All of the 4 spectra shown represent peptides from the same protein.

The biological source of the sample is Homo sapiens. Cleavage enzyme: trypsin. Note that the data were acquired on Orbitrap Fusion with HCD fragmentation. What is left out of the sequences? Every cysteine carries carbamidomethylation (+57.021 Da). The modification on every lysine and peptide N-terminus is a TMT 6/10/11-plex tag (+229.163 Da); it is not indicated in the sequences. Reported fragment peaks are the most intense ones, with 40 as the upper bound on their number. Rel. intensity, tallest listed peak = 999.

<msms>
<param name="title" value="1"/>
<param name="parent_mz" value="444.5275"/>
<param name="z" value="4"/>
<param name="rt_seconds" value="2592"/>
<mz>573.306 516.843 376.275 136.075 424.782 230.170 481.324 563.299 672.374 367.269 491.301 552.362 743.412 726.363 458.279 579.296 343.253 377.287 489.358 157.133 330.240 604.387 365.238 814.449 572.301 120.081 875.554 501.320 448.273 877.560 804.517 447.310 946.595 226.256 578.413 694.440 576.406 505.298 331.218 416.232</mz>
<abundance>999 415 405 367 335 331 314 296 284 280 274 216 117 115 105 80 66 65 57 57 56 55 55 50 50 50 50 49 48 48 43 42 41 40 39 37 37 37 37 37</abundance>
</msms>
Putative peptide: IDDVAALDKK
Reliability: firm
Assignments: tag ion (230.170), b1 (343.253), y2²⁺ (367.269), y1 (376.275), y3²⁺ (424.782), b2 (458.279), y4²⁺ (481.324), y5²⁺ (516.843), y6²⁺ (552.362), b3 (573.306), b4 (672.374), b5 (743.412), b6 (814.449)

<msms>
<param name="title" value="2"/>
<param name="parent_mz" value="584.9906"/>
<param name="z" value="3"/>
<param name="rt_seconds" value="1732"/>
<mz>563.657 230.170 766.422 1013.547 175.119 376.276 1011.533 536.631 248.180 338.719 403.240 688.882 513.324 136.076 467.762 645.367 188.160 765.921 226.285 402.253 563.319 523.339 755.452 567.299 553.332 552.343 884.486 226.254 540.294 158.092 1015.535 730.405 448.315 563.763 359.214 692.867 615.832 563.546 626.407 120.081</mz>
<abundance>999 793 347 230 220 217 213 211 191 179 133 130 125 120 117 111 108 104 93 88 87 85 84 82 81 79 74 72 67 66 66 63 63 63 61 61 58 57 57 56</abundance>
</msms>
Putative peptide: M(+15.99)SLIEEEGSKR
Reliability: firm
Assignments: y1-NH3 (158.092), y1 (175.119), tag ion (230.170), y4²⁺ (338.719), y5²⁺ (403.240), y6²⁺ (467.762), b3-CH4SO (513.324), precursor-CH4SO³⁺ (563.657), b4-CH4SO (626.407), y9²⁺ (645.367), y10²⁺ (688.882), b5-CH4SO (755.452)

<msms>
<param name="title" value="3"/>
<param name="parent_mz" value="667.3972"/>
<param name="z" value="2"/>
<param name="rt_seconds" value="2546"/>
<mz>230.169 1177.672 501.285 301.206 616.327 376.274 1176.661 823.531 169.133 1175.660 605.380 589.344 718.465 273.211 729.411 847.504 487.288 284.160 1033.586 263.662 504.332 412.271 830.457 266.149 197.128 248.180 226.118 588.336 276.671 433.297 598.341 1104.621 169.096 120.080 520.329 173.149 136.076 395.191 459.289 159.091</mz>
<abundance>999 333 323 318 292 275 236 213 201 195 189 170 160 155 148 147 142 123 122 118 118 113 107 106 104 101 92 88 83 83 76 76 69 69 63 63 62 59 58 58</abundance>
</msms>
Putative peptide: AWELTQK
Reliability: firm
Assignments: Imm-W (159.091), tag ion (230.169), a1 (273.211), b1 (301.206), y1 (376.274), a2 (459.289), b2 (487.288), y2 (504.332), a3 (588.336), y3 (605.380), b3 (616.327), y4 (718.465), b4 (729.411), b5 (830.457), y5 (847.504), y6 (1033.586)

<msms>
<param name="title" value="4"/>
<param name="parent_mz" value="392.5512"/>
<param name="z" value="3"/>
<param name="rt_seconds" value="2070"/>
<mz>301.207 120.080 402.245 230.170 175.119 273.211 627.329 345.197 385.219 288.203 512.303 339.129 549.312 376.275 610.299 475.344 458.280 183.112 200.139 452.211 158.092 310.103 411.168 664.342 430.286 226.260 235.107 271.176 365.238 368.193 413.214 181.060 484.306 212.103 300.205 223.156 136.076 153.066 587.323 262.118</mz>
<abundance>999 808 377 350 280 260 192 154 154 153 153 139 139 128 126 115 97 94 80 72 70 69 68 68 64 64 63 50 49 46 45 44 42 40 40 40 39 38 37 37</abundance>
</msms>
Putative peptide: APNDFNLR
Reliability: firm
Assignments: Imm-F (120.080), y1-NH3 (158.092), y1 (175.119), internal-PN (212.103), tag ion (230.170), internal-FN (262.118), y2-NH3 (271.176), a1 (273.211), y2 (288.203), b1 (301.207), y3-NH3 (385.219), y3 (402.245), a3 (484.306), b3 (512.303), y4 (549.312), b4-NH3 (610.299), b4 (627.329), y5 (664.342)

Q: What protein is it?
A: Glycogen phosphorylase, liver form (PYGL, P06737).

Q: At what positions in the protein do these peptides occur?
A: APNDFNLR (249-256), AWELTQK (365-371), MSLIEEEGSKR (429-439), IDDVAALDKK (716-725).

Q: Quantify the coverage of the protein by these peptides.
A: In residues: 36 of 847, or 4%.